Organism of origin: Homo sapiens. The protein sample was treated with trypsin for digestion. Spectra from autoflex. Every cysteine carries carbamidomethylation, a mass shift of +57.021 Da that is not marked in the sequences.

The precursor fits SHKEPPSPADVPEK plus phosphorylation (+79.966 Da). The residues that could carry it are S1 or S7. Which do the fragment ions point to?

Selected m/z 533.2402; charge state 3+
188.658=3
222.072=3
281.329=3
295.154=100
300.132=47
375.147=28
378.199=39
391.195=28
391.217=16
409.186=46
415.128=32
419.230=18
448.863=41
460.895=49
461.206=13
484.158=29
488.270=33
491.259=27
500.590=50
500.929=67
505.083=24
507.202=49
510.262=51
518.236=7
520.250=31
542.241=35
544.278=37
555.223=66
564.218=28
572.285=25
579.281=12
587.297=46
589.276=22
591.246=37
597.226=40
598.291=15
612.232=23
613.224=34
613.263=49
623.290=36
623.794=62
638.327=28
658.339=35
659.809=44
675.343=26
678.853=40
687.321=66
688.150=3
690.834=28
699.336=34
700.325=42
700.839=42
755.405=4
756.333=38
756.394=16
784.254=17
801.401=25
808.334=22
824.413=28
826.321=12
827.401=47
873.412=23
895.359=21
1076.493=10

S7 fits b5 at 579.281 and y12^2+ at 687.321; the alternative, S1, fails to. The modified residue is S7: SHKEPPS[Phospho]PADVPEK.

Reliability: firm, 98%
Annotated peaks: {"500.93": "parent-98^3+ 13C", "687.32": "y12^2+", "555.22": "b10-17^2+", "500.59": "parent-98^3+", "613.26": "b11^2+", "587.30": "y5", "378.20": "y7^2+", "658.34": "y6", "638.33": "y12-98^2+", "824.41": "y8-98", "579.28": "b5", "826.32": "b7-17"}